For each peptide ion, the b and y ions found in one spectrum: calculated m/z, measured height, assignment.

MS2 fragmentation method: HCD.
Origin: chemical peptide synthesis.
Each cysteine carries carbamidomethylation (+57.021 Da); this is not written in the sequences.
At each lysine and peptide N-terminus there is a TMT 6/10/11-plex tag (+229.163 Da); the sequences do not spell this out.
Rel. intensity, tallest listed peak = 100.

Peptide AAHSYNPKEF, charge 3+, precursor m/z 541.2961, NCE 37
[166.09,3] [y(1)]; [255.16,96] [b(3)++]; [295.13,1] [y(2)]; [298.67,100] [b(4)++]; [301.21,9] [b(1)]; [372.24,58] [b(2)];
[375.22,16] [y(4)++]; [380.20,16] [b(5)++]; [432.24,2] [y(5)++]; [437.22,45] [b(6)++]; [485.75,3] [b(7)++]; [509.30,41] [b(3)];
[596.34,25] [b(4)]; [652.39,15] [y(3)]; [749.44,77] [y(4)]; [759.40,5] [b(5)]; [863.48,17] [y(5)]; [873.44,9] [b(6)];
[1026.55,4] [y(6)]; [1113.58,2] [y(7)]

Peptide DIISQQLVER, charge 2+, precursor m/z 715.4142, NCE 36
[175.12,76] [y(1)]; [304.16,11] [y(2)]; [345.20,100] [b(1)]; [403.23,8] [y(3)]; [458.28,71] [b(2)]; [516.31,10] [y(4)];
[571.37,85] [b(3)]; [644.37,12] [y(5)]; [658.40,44] [b(4)]; [772.43,14] [y(6)]; [786.46,51] [b(5)]; [859.46,67] [y(7)];
[914.51,94] [b(6)]; [972.55,69] [y(8)]; [1027.60,41] [b(7)]; [1085.63,96] [y(9)]; [1126.67,16] [b(8)]; [1255.71,20] [b(9)]

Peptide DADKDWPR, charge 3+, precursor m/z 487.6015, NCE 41
[175.12,45] [y(1)]; [272.17,20] [y(2)]; [345.20,15] [b(1)]; [416.23,7] [b(2)]; [444.76,10] [b(4)++]; [458.25,72] [y(3)];
[465.77,10] [y(5)++]; [502.28,100] [b(5)++]; [523.29,1] [y(6)++]; [531.26,28] [b(3)]; [558.80,8] [y(7)++]; [573.28,2] [y(4)];
[595.32,6] [b(6)++]

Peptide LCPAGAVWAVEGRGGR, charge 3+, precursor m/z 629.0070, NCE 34
[175.12,24] [y(1)]; [232.14,3] [y(2)]; [251.65,92] [y(5)++]; [289.16,19] [y(3)]; [316.17,6] [y(6)++]; [343.25,51] [b(1)];
[365.70,16] [y(7)++]; [401.22,18] [y(8)++]; [494.26,52] [y(9)++]; [502.28,25] [y(5)]; [503.28,61] [b(2)]; [543.79,19] [y(10)++];
[579.31,7] [y(11)++]; [607.82,11] [y(12)++]; [631.33,25] [y(6)]; [643.34,8] [y(13)++]; [671.37,13] [b(4)]; [691.87,97] [y(14)++];
[728.40,45] [b(5)]; [730.40,24] [y(7)]; [771.88,93] [y(15)++]; [798.93,8] [b(13)++]; [799.43,100] [b(6)]; [801.43,28] [y(8)];
[855.95,21] [b(15)++]; [898.50,82] [b(7)]; [987.51,16] [y(9)]; [1084.58,4] [b(8)]; [1155.62,6] [b(9)]

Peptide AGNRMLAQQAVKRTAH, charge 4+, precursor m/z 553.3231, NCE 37
[156.08,58] [y(1)]; [227.11,8] [y(2)]; [301.21,7] [b(1)]; [314.69,27] [b(4)++]; [328.16,2] [y(3)]; [358.23,3] [b(2)];
[380.21,3] [b(5)++]; [472.27,9] [b(3)]; [484.26,8] [y(4)]; [506.32,7] [y(7)++]; [536.30,8] [b(8)++]; [570.35,11] [y(8)++];
[576.34,6] [b(12)+++]; [600.33,10] [b(9)++]; [634.38,16] [y(9)++]; [635.85,10] [b(10)++]; [637.36,3] [y(15)+++]; [662.06,6] [b(14)+++];
[669.89,31] [y(10)++]; [685.38,100] [b(11)++]; [726.44,18] [y(11)++]; [791.96,10] [y(12)++]

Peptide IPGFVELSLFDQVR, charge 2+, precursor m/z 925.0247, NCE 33
[175.12,8] [y(1)]; [343.25,100] [b(1)]; [402.25,24] [y(3)]; [644.40,2] [b(4)]; [743.47,2] [b(5)]; [753.90,4] [y(13)++];
[864.46,4] [y(7)]; [872.51,4] [b(6)]; [977.54,4] [y(8)]; [1106.58,4] [y(9)]; [1205.65,2] [y(10)]; [1506.80,26] [y(13)]

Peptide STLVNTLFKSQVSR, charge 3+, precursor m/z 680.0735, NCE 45
[175.12,68] [y(1)]; [262.15,13] [y(2)]; [317.20,39] [b(1)]; [361.22,6] [y(3)]; [418.25,72] [b(2)]; [467.29,4] [y(6)++];
[489.28,8] [y(4)]; [531.33,100] [b(3)]; [540.82,3] [y(7)++]; [576.31,23] [y(5)]; [597.36,3] [y(8)++]; [630.40,61] [b(4)];
[704.91,3] [y(10)++]; [731.96,5] [b(9)++]; [744.45,47] [b(5)]; [754.44,4] [y(11)++]; [775.47,7] [b(10)++]; [845.49,25] [b(6)];
[861.51,5] [y(13)++]; [933.57,15] [y(6)]; [958.58,12] [b(7)]; [1080.64,16] [y(7)]; [1105.65,8] [b(8)]; [1193.72,9] [y(8)];
[1294.77,8] [y(9)]; [1408.81,11] [y(10)]; [1507.88,8] [y(11)]

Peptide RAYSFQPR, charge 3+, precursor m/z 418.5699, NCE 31
[136.59,3] [y(2)++]; [175.12,40] [y(1)]; [193.64,25] [b(1)++]; [229.16,7] [b(2)++]; [272.17,56] [y(2)]; [274.15,5] [y(4)++];
[310.69,6] [b(3)++]; [317.67,2] [y(5)++]; [354.21,19] [b(4)++]; [386.27,1] [b(1)]; [400.23,39] [y(3)]; [427.74,42] [b(5)++];
[491.77,100] [b(6)++]; [540.30,19] [b(7)++]; [547.30,52] [y(4)]; [620.37,1] [b(3)]; [634.33,52] [y(5)]; [707.40,4] [b(4)];
[797.39,17] [y(6)]; [854.47,12] [b(5)]; [868.43,14] [y(7)]; [982.53,6] [b(6)]

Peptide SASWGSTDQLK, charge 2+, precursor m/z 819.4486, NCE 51
[317.20,100] [b(1)]; [376.28,26] [y(1)]; [388.24,64] [b(2)]; [475.27,47] [b(3)]; [489.36,8] [y(2)]; [617.42,3] [y(3)];
[661.35,7] [b(4)]; [718.37,9] [b(5)]; [805.40,3] [b(6)]; [1021.48,4] [b(8)]

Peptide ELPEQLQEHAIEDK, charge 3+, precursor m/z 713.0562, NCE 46
[359.21,69] [b(1)]; [376.28,43] [y(1)]; [472.30,100] [b(2)]; [491.30,15] [y(2)]; [569.35,7] [b(3)]; [620.35,20] [y(3)];
[667.35,1] [b(9)++]; [698.39,45] [b(4)]; [733.43,16] [y(4)]; [804.47,14] [y(5)]; [826.45,44] [b(5)]; [939.53,11] [b(6)];
[941.53,3] [y(6)]; [1067.59,6] [b(7)]; [1196.64,4] [b(8)]

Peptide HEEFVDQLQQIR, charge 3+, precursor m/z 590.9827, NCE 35
[175.12,27] [y(1)]; [184.12,2] [b(1)++]; [248.64,13] [b(2)++]; [288.20,15] [y(2)]; [313.16,84] [b(3)++]; [329.21,1] [y(5)++];
[367.23,29] [b(1)]; [386.70,93] [b(4)++]; [416.26,28] [y(3)]; [436.23,12] [b(5)++]; [493.74,37] [b(6)++]; [496.27,25] [b(2)];
[544.32,81] [y(4)]; [557.77,14] [b(7)++]; [614.31,3] [b(8)++]; [625.31,100] [b(3)]; [657.40,60] [y(5)]; [772.38,82] [b(4)];
[785.46,42] [y(6)]; [871.45,16] [b(5)]; [900.49,77] [y(7)]; [986.48,26] [b(6)]; [999.56,13] [y(8)]; [1114.54,11] [b(7)];
[1146.63,3] [y(9)]; [1227.62,2] [b(8)]

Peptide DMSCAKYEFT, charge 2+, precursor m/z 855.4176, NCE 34
[120.07,1] [y(1)]; [267.13,2] [y(2)]; [345.20,58] [b(1)]; [476.24,20] [b(2)]; [563.27,13] [b(3)]; [576.30,49] [b(6)++];
[657.83,31] [b(7)++]; [722.35,100] [b(8)++]; [723.30,15] [b(4)]; [794.34,14] [b(5)]; [795.89,33] [b(9)++]; [916.50,8] [y(5)];
[987.53,5] [y(6)]; [1147.57,4] [y(7)]; [1151.60,1] [b(6)]; [1234.60,7] [y(8)]; [1365.64,6] [y(9)]